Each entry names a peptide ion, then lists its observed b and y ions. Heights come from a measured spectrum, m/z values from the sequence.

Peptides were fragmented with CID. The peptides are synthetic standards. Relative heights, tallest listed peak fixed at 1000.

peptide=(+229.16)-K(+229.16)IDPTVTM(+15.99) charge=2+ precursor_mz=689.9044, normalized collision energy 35
```
1213.756 | 59 [b7+]
1112.708 | 206 [b6+]
1013.640 | 59 [b5+]
815.539 | 1000 [b3+]
700.512 | 59 [b2+]
607.381 | 470 [b7++]
587.428 | 59 [b1+]
564.270 | 529 [y5+]
556.858 | 529 [b6++]
507.323 | 176 [b5++]
267.101 | 118 [y2+]
```

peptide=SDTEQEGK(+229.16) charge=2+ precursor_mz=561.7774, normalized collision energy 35
```
920.489 | 20 [y6+]
819.441 | 30 [y5+]
747.279 | 90 [b7+]
690.398 | 730 [y4+]
518.261 | 20 [y7++]
460.748 | 200 [y6++]
433.157 | 1000 [b4+]
410.224 | 40 [y5++]
376.276 | 210 [y1+]
345.703 | 50 [y4++]
304.114 | 40 [b3+]
203.066 | 20 [b2+]
```

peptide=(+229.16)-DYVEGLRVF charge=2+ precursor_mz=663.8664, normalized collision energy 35
```
1062.578 | 10 [b7+]
982.536 | 440 [y8+]
906.477 | 170 [b6+]
819.472 | 120 [y7+]
793.393 | 240 [b5+]
736.371 | 570 [b4+]
720.404 | 100 [y6+]
607.329 | 230 [b3+]
591.361 | 580 [y5+]
581.327 | 190 [b8++]
534.340 | 20 [y4+]
531.793 | 1000 [b7++]
508.260 | 150 [b2+]
421.256 | 50 [y3+]
345.197 | 240 [b1+]
265.155 | 20 [y2+]
```

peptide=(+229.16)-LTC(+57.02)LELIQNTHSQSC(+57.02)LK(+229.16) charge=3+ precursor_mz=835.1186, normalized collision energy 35
```
1552.835 | 10 [b11+]
1431.721 | 60 [y10+]
1415.777 | 200 [b10+]
1314.729 | 130 [b9+]
1303.663 | 80 [y9+]
1200.686 | 270 [b8+]
1189.620 | 130 [y8+]
1088.572 | 350 [y7+]
1081.051 | 230 [y16++]
1072.627 | 590 [b7+]
1064.540 | 210 [b16++]
1030.527 | 50 [y15++]
1007.998 | 60 [b15++]
959.543 | 460 [b6+]
951.513 | 1000 [y6+]
950.512 | 40 [y14++]
927.983 | 80 [b14++]
893.970 | 60 [y13++]
884.467 | 300 [b13++]
864.481 | 360 [y5+]
846.459 | 530 [b5+]
820.437 | 470 [b12++]
776.921 | 470 [b11++]
772.906 | 50 [y11++]
736.422 | 680 [y4+]
717.417 | 120 [b4+]
716.364 | 100 [y10++]
652.335 | 170 [y9++]
649.390 | 320 [y3+]
604.333 | 130 [b3+]
595.313 | 120 [y8++]
544.790 | 400 [y7++]
489.360 | 180 [y2+]
444.302 | 50 [b2+]
376.276 | 340 [y1+]
343.254 | 80 [b1+]
```

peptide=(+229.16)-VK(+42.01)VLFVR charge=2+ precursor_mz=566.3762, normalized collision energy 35
```
957.633 | 520 [b6+]
858.565 | 1000 [b5+]
803.514 | 750 [y6+]
711.497 | 960 [b4+]
633.408 | 210 [y5+]
598.413 | 610 [b3+]
534.340 | 130 [y4+]
499.344 | 290 [b2+]
429.786 | 130 [b5++]
421.256 | 100 [y3+]
402.261 | 20 [y6++]
356.252 | 90 [b4++]
329.239 | 210 [b1+]
274.187 | 40 [y2+]
175.119 | 200 [y1+]
```

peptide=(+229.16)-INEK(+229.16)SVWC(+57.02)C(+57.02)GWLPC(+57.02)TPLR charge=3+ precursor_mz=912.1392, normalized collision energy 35
```
1992.024 | 30 [b12+]
1878.940 | 10 [b11+]
1791.813 | 30 [y14+]
1704.781 | 20 [y13+]
1692.860 | 10 [b10+]
1605.712 | 150 [y12+]
1475.808 | 20 [b8+]
1419.633 | 150 [y11+]
1315.777 | 50 [b7+]
1280.649 | 120 [b17++]
1259.602 | 150 [y10+]
1224.107 | 10 [b16++]
1196.582 | 240 [y17++]
1175.581 | 60 [b15++]
1139.560 | 40 [y16++]
1129.698 | 90 [b6+]
1125.057 | 30 [b14++]
1099.572 | 180 [y9+]
1075.039 | 150 [y15++]
1045.042 | 10 [b13++]
1042.550 | 90 [y8+]
1030.630 | 40 [b5+]
996.515 | 570 [b12++]
943.598 | 30 [b4+]
939.973 | 380 [b11++]
896.410 | 10 [y14++]
856.471 | 270 [y7+]
846.934 | 270 [b10++]
818.423 | 20 [b9++]
803.360 | 10 [y12++]
743.387 | 1000 [y6+]
710.320 | 20 [y11++]
658.392 | 180 [b7++]
646.334 | 40 [y5+]
586.340 | 80 [b3+]
486.303 | 40 [y4+]
457.297 | 30 [b2+]
385.256 | 40 [y3+]
372.197 | 20 [y6++]
343.254 | 50 [b1+]
```

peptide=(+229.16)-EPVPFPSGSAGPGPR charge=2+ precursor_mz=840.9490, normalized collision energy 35
```
1506.779 | 20 [b14+]
1409.726 | 20 [b13+]
1352.705 | 10 [b12+]
1322.685 | 1000 [y14+]
1255.652 | 50 [b11+]
1225.632 | 40 [y13+]
1198.631 | 50 [b10+]
1127.593 | 540 [b9+]
1126.564 | 820 [y12+]
1040.561 | 10 [b8+]
1029.511 | 40 [y11+]
983.540 | 30 [b7+]
882.443 | 320 [y10+]
799.455 | 200 [b5+]
785.390 | 30 [y9+]
698.358 | 30 [y8+]
661.846 | 20 [y14++]
652.387 | 20 [b4+]
641.337 | 20 [y7+]
613.320 | 20 [y13++]
563.786 | 30 [y12++]
555.334 | 440 [b3+]
554.305 | 30 [y6+]
515.259 | 20 [y11++]
483.267 | 30 [y5+]
456.266 | 150 [b2+]
441.725 | 50 [y10++]
426.246 | 20 [y4+]
359.213 | 510 [b1+]
329.193 | 120 [y3+]
```

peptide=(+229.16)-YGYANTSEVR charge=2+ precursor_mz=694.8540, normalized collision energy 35
```
1214.589 | 200 [b9+]
1115.521 | 1000 [b8+]
996.474 | 530 [y9+]
986.478 | 140 [b7+]
939.453 | 130 [y8+]
899.446 | 140 [b6+]
798.398 | 240 [b5+]
776.390 | 190 [y7+]
705.353 | 70 [y6+]
684.355 | 160 [b4+]
613.318 | 270 [b3+]
591.310 | 60 [y5+]
490.262 | 40 [y4+]
450.255 | 210 [b2+]
403.230 | 20 [y3+]
393.234 | 190 [b1+]
274.187 | 620 [y2+]
```

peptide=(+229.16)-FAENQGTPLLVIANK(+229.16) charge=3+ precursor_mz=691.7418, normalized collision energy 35
```
1399.778 | 16 [b11+]
1300.710 | 62 [b10+]
1187.626 | 78 [b9+]
1096.729 | 47 [y8+]
977.489 | 609 [b7+]
886.592 | 47 [y6+]
876.441 | 31 [b6+]
848.993 | 16 [y14++]
819.420 | 94 [b5+]
773.508 | 250 [y5+]
748.954 | 16 [y12++]
674.440 | 593 [y4+]
627.903 | 156 [y10++]
577.318 | 250 [b3+]
561.356 | 796 [y3+]
548.868 | 250 [y8++]
490.319 | 1000 [y2+]
448.276 | 94 [b2+]
443.800 | 16 [y6++]
377.239 | 156 [b1+]
376.276 | 219 [y1+]
337.724 | 31 [y4++]
```

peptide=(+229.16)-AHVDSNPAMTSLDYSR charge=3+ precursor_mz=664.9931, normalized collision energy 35
```
1152.567 | 10 [b9+]
1140.535 | 200 [y10+]
1043.483 | 80 [y9+]
1021.526 | 30 [b8+]
972.445 | 490 [y8+]
950.489 | 10 [b7+]
909.930 | 30 [b15++]
866.414 | 70 [b14++]
853.437 | 410 [b6+]
846.886 | 10 [y15++]
841.405 | 640 [y7+]
784.882 | 190 [b13++]
778.357 | 40 [y14++]
740.357 | 430 [y6+]
739.394 | 50 [b5+]
727.369 | 30 [b12++]
670.827 | 20 [b11++]
653.325 | 1000 [y5+]
652.362 | 90 [b4+]
627.793 | 260 [y11++]
576.787 | 570 [b9++]
570.771 | 660 [y10++]
540.241 | 320 [y4+]
537.335 | 40 [b3+]
522.245 | 10 [y9++]
511.267 | 970 [b8++]
486.726 | 20 [y8++]
475.748 | 590 [b7++]
438.266 | 90 [b2+]
427.222 | 360 [b6++]
425.214 | 130 [y3+]
370.200 | 40 [b5++]
326.684 | 150 [b4++]
301.207 | 20 [b1+]
262.151 | 30 [y2+]
```